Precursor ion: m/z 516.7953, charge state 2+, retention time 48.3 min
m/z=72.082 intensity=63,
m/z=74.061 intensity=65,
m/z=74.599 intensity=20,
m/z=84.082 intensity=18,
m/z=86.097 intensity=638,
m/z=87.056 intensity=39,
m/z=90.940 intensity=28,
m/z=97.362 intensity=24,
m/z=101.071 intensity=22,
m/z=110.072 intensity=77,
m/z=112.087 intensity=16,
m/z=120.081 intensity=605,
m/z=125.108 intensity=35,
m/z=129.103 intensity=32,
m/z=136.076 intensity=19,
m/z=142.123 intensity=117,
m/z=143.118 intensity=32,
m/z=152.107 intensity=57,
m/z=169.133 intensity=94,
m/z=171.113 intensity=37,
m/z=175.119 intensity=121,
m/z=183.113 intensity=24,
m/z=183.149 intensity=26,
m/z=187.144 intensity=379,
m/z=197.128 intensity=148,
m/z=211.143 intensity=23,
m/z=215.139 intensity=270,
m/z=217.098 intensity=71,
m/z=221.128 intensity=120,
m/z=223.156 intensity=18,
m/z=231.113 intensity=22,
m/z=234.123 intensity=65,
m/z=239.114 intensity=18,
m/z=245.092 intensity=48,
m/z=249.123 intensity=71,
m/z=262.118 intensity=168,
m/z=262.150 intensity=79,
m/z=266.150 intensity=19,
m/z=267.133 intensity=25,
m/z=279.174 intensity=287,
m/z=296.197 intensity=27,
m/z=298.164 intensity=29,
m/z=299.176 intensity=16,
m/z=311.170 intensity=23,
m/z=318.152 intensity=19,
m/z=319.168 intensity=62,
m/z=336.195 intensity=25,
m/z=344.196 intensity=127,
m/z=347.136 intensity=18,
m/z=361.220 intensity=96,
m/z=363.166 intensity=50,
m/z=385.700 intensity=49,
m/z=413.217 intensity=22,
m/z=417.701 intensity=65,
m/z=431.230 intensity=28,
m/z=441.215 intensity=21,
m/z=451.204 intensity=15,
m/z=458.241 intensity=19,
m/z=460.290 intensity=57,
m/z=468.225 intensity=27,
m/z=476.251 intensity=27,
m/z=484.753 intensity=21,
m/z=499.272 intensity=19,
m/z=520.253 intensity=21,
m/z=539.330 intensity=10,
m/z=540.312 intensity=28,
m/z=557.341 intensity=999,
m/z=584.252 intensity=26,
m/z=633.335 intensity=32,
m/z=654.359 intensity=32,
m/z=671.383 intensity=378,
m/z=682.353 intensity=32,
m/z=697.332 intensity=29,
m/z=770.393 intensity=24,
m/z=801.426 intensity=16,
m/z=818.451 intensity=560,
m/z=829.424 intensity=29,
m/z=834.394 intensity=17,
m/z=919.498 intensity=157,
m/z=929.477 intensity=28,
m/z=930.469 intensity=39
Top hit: LTFNPVVSR (prob. 0.99)
Calculated mass: 1031.5764 Da | Error: -0.3 ppm | From protein: Protein translocase subunit SecD (secD, A1B1X3) | Residues: 238-246 | Protein's organism: Paracoccus denitrificans | Observed mass: 1031.576 Da | Residues the ladder does not order: none
Ions assigned:
imm V: 72.082
imm T: 74.061
imm L/I: 86.097
imm N: 87.056
imm R-NH3: 112.087
imm F: 120.081
y1: 175.119
a2: 187.144
b2-H2O: 197.128
b2: 215.139
internal TF-CO: 221.128
internal TF-H2O: 231.113
internal FN-CO: 234.123
internal TF: 249.123
internal FN: 262.118
y2: 262.150
y5 2+: 279.174
internal PVV: 296.197
internal NPV: 311.170
y6 2+: 336.195
b3-H2O: 344.196
y3: 361.220
internal TFN: 363.166
b4-H2O: 458.241
y4: 460.290
b4: 476.251
y5-H2O: 539.330
y5-NH3: 540.312
y5: 557.341
b6-H2O: 654.359
y6: 671.383
y7-NH3: 801.426
y7: 818.451
y8: 919.498

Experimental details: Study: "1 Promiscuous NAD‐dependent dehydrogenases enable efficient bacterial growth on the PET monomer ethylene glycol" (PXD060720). Material from Paracoccus denitrificans SD1 was analysed. Conditions of this sample: material: cells. Cleaved with trypsin. For these measurements the instrument was Orbitrap Exploris 480 and fragmentation was done by HCD.